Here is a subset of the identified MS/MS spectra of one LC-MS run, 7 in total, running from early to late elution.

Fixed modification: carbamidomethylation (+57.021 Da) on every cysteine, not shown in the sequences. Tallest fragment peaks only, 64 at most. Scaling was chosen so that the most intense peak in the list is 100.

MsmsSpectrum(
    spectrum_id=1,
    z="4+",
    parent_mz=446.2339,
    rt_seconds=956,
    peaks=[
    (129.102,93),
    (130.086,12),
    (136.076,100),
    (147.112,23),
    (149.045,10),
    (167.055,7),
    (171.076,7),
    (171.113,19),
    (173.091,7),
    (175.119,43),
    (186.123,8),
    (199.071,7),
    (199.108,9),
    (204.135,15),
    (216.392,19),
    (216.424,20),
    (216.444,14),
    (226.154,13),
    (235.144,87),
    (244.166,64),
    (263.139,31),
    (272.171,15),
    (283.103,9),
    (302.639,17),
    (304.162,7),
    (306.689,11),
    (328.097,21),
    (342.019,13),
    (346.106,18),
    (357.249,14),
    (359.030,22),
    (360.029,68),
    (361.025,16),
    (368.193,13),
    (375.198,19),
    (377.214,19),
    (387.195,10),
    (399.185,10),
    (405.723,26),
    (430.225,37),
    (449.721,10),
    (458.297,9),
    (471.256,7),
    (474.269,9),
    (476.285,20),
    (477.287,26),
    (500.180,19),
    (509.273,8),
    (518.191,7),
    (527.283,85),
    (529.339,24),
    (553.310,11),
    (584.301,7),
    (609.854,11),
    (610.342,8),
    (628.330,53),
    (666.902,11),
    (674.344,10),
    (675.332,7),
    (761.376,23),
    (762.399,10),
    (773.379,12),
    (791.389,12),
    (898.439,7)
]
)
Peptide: LKTSPNSGVHSAEVAER
Estimated probability: 90%
Runners-up: n/a
Mods: none
Precursor error: -0.2 ppm
Bonds covered: 7 of 16
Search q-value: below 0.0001
Labelled peaks:
| m/z | ion |
|---|---|
| 175.12 | y1 |
| 304.16 | y2 |
| 375.20 | y3 |
| 449.72 | y8++ |
| 474.27 | y4 |
| 674.34 | y6 |
| 761.38 | y7 |
| 898.44 | y8 |

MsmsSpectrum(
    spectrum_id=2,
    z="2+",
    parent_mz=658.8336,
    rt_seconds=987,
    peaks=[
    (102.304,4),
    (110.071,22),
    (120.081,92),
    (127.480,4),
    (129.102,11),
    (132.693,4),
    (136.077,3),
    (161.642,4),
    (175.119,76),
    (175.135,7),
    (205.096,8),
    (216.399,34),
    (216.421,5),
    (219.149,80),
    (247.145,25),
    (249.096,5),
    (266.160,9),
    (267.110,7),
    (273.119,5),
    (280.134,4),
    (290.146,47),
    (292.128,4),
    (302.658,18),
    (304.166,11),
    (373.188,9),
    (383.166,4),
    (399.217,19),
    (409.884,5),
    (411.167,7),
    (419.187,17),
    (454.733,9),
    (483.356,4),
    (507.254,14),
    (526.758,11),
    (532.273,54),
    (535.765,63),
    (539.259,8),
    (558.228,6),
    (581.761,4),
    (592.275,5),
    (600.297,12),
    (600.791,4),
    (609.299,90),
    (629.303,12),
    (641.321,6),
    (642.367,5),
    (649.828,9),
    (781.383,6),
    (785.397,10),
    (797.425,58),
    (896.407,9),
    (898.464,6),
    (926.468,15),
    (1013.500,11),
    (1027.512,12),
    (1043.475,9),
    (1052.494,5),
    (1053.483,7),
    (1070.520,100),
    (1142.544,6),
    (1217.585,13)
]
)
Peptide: VFGSEHKLEDR
Estimated probability: 99%
Runners-up: n/a
Mods: none
Precursor error: +0.4 ppm
Bonds covered: 9 of 10
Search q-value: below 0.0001
Labelled peaks:
| m/z | ion |
|---|---|
| 110.07 | imm. H |
| 120.08 | imm. F |
| 175.12 | y1 |
| 205.10 | internal FG |
| 219.15 | a2 |
| 247.15 | b2 |
| 249.10 | internal EH-H2O |
| 266.16 | internal HK |
| 267.11 | internal EH |
| 273.12 | y2-NH3 |
| 290.15 | y2 |
| 292.13 | internal FGS |
| 304.17 | b3 |
| 373.19 | b4-H2O |
| 399.22 | y6++ |
| 419.19 | y3 |
| 454.73 | y7-H2O++ |
| 507.25 | y8++ |
| 526.76 | y9-H2O++ |
| 532.27 | y4 |
| 535.77 | y9++ |
| 600.30 | y10-H2O++ |
| 600.79 | y10-NH3++ |
| 609.30 | y10++ |
| 649.83 | precursor-H2O++ |
| 785.40 | b7 |
| 797.43 | y6 |
| 926.47 | y7 |
| 1013.50 | y8 |
| 1027.51 | b9 |
| 1070.52 | y9 |
| 1142.54 | b10 |
| 1217.59 | y10 |

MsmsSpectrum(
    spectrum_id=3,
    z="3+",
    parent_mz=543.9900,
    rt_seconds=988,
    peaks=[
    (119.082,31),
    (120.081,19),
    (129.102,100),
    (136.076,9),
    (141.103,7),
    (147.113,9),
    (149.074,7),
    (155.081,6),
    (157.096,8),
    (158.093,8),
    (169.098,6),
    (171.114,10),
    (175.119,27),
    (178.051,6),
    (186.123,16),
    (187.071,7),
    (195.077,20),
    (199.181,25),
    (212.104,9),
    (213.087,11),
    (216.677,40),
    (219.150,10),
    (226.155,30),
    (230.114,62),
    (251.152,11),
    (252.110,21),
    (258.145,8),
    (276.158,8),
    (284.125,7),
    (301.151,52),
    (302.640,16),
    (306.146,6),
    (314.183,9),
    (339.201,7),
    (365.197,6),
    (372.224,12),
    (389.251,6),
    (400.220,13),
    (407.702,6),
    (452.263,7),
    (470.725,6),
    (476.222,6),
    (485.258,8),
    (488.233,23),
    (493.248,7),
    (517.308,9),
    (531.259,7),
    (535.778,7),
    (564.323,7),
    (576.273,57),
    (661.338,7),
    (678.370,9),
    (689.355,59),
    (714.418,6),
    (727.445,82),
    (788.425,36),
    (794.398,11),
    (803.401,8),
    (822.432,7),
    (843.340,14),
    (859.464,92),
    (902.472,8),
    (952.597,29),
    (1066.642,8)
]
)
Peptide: GKQIHNPKPLQITR
Estimated probability: 99%
Runners-up: n/a
Mods: none
Precursor error: +0.4 ppm
Bonds covered: 8 of 13
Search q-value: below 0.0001
Labelled peaks:
| m/z | ion |
|---|---|
| 158.09 | y1-NH3 |
| 169.10 | b2-NH3 |
| 175.12 | y1 |
| 186.12 | b2 |
| 314.18 | b3 |
| 339.20 | internal PLQ |
| 365.20 | internal IHN |
| 372.22 | y3-NH3 |
| 389.25 | y3 |
| 452.26 | b8++ |
| 493.25 | internal QIHN |
| 517.31 | y4 |
| 564.32 | b5 |
| 661.34 | b6-NH3 |
| 678.37 | b6 |
| 714.42 | y12-NH3++ |
| 727.45 | y6 |
| 952.60 | y8 |
| 1066.64 | y9 |

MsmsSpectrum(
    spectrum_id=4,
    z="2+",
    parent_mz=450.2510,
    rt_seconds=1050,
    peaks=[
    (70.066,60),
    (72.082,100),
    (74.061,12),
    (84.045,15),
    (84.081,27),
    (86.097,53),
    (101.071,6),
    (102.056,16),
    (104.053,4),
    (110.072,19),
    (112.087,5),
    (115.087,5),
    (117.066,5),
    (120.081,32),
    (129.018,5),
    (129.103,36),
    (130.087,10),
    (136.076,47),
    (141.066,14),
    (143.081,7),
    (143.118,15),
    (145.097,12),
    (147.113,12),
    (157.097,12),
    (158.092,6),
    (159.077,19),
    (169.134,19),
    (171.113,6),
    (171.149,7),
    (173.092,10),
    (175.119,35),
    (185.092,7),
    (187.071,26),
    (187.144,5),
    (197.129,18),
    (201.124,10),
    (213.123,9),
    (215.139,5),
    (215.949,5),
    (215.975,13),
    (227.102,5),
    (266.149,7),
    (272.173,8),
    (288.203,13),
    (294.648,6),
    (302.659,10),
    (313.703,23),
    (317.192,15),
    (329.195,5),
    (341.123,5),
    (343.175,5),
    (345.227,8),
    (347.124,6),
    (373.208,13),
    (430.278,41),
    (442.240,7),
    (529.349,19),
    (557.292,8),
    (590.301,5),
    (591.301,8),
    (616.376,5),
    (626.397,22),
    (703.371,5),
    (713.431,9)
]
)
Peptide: GESPVIAAR
Estimated probability: 99%
Runners-up: n/a
Mods: none
Precursor error: +0.2 ppm
Bonds covered: 6 of 8
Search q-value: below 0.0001
Labelled peaks:
| m/z | ion |
|---|---|
| 70.07 | imm. P |
| 72.08 | imm. V |
| 84.05 | imm. E-H2O |
| 86.10 | imm. L/I |
| 102.06 | imm. E |
| 112.09 | imm. R-NH3 |
| 115.09 | internal AA-CO |
| 143.08 | internal AA |
| 157.10 | internal SP-CO |
| 158.09 | y1-NH3 |
| 159.08 | a2 |
| 169.13 | internal PV-CO |
| 175.12 | y1 |
| 185.09 | internal SP |
| 187.07 | b2 |
| 197.13 | internal PV |
| 313.70 | y6++ |
| 317.19 | y3 |
| 430.28 | y4 |
| 529.35 | y5 |
| 626.40 | y6 |
| 713.43 | y7 |

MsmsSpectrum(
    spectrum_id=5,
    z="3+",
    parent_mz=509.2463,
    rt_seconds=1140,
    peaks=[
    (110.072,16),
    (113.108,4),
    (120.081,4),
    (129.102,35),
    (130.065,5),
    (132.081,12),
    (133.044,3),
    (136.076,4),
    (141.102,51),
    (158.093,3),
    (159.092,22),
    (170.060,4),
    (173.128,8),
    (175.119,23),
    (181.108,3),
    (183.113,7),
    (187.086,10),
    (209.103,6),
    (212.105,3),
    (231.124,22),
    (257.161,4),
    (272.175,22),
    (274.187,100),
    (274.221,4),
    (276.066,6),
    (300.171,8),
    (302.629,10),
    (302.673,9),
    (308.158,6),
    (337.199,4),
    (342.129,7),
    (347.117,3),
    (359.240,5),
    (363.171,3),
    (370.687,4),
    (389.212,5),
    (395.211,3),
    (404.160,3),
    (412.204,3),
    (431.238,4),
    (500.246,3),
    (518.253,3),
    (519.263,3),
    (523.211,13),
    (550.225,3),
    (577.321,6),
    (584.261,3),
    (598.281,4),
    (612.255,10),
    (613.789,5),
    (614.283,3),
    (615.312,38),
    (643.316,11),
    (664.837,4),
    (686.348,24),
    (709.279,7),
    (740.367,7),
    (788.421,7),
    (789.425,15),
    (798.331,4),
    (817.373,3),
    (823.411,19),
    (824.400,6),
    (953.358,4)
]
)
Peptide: LWCDKHAPEDVR
Estimated probability: 98%
Runners-up: n/a
Mods: only the fixed ones
Precursor error: +1.8 ppm
Bonds covered: 8 of 11
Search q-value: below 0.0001
Labelled peaks:
| m/z | ion |
|---|---|
| 110.07 | imm. H |
| 133.04 | imm. C(cam) |
| 158.09 | y1-NH3 |
| 159.09 | imm. W |
| 175.12 | y1 |
| 181.11 | internal HA-CO |
| 209.10 | internal HA |
| 257.16 | y2-NH3 |
| 272.18 | a2 |
| 274.19 | y2 |
| 276.07 | internal CD |
| 300.17 | b2 |
| 308.16 | y5++ |
| 337.20 | internal KHA |
| 342.13 | internal PED |
| 347.12 | internal WC |
| 389.21 | y3 |
| 404.16 | internal CDK |
| 412.20 | y7++ |
| 500.25 | y4-H2O |
| 518.25 | y4 |
| 598.28 | y5-NH3 |
| 613.79 | y10++ |
| 615.31 | y5 |
| 686.35 | y6 |
| 823.41 | y7 |

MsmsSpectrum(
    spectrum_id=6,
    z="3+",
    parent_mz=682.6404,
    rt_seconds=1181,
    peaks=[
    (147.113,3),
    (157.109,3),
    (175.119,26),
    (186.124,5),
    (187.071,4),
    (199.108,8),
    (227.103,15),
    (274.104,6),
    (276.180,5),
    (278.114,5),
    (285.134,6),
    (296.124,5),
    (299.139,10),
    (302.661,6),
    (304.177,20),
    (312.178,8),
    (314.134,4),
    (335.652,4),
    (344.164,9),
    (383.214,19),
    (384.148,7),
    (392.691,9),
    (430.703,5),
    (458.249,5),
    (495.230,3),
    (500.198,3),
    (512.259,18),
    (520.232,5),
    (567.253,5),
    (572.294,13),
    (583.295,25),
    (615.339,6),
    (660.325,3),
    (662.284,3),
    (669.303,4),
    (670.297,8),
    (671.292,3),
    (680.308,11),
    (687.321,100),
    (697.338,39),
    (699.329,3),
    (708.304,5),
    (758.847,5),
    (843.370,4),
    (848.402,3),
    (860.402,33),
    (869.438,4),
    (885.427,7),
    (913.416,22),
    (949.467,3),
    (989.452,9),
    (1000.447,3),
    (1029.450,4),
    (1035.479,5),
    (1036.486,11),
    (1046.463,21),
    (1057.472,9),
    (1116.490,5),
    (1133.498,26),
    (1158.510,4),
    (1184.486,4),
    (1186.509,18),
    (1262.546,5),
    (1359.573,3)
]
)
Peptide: RFPGNDPESGEYNAEAHR
Estimated probability: 99%
Runners-up: n/a
Mods: none
Precursor error: +0.3 ppm
Bonds covered: 15 of 17
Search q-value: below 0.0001
Labelled peaks:
| m/z | ion |
|---|---|
| 157.11 | y1-H2O |
| 175.12 | y1 |
| 187.07 | internal GE |
| 199.11 | internal PE-CO |
| 227.10 | internal PE |
| 274.10 | internal ESG |
| 276.18 | a2 |
| 278.11 | internal YN |
| 296.12 | internal PES-H2O |
| 304.18 | b2 |
| 312.18 | y2 |
| 314.13 | internal PES |
| 335.65 | b6-NH3++ |
| 344.16 | b6++ |
| 383.21 | y3 |
| 392.69 | b7++ |
| 430.70 | y7++ |
| 458.25 | b4 |
| 495.23 | y8++ |
| 500.20 | internal PESGE |
| 512.26 | y4 |
| 520.23 | b10-H2O++ |
| 567.25 | y10++ |
| 572.29 | b5 |
| 583.30 | y5 |
| 669.30 | b6-H2O |
| 670.30 | b6-NH3 |
| 671.29 | y12-H2O++ |
| 680.31 | y12++ |
| 687.32 | b6 |
| 697.34 | y6 |
| 843.37 | y7-NH3 |
| 860.40 | y7 |
| 885.43 | a8 |
| 913.42 | b8 |
| 989.45 | y8 |
| 1000.45 | b9 |
| 1029.45 | y9-NH3 |
| 1046.46 | y9 |
| 1057.47 | b10 |
| 1133.50 | y10 |
| 1186.51 | b11 |
| 1262.55 | y11 |

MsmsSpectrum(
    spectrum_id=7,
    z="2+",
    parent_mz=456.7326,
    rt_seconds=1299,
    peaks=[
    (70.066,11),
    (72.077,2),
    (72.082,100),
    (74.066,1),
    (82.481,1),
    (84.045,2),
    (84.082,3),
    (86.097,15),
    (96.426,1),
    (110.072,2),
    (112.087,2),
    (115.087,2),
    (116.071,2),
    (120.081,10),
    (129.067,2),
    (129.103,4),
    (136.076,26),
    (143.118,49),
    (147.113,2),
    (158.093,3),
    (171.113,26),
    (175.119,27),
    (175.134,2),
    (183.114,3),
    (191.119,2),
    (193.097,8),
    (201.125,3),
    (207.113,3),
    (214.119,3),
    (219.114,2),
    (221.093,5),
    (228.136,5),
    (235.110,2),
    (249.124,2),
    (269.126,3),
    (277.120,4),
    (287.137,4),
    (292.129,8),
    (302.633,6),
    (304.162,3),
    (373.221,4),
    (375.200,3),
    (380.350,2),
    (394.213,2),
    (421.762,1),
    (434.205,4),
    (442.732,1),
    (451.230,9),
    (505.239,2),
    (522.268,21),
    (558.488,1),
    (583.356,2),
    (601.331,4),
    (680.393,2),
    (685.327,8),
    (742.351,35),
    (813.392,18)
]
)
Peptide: VAGYAFER
Estimated probability: 99%
Runners-up: n/a
Mods: none
Precursor error: +0.6 ppm
Bonds covered: 7 of 7
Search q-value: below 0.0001
Labelled peaks:
| m/z | ion |
|---|---|
| 72.08 | imm. V |
| 84.05 | imm. E-H2O |
| 112.09 | imm. R-NH3 |
| 120.08 | imm. F |
| 129.07 | internal AG |
| 136.08 | imm. Y |
| 143.12 | a2 |
| 158.09 | y1-NH3 |
| 171.11 | b2 |
| 175.12 | y1 |
| 191.12 | internal AF-CO |
| 193.10 | internal GY-CO |
| 207.11 | internal YA-CO |
| 219.11 | internal AF |
| 221.09 | internal GY |
| 228.14 | b3 |
| 235.11 | internal YA |
| 249.12 | internal FE-CO |
| 277.12 | internal FE |
| 287.14 | y2-NH3 |
| 292.13 | internal AGY |
| 304.16 | y2 |
| 434.21 | y3-NH3 |
| 451.23 | y3 |
| 505.24 | y4-NH3 |
| 522.27 | y4 |
| 685.33 | y5 |
| 742.35 | y6 |
| 813.39 | y7 |

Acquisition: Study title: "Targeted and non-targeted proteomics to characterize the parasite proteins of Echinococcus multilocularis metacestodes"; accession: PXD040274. Material from Echinococcus multilocularis was analysed. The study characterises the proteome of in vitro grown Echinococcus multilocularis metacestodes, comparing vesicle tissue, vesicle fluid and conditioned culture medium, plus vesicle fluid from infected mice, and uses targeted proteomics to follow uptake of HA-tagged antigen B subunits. Experimental condition: material: metacestode vesicle tissue; method: nanoLC C18, Q Exactive, data-dependent label-free. The peptides come from proteins digested with trypsin. Fragmentation by HCD.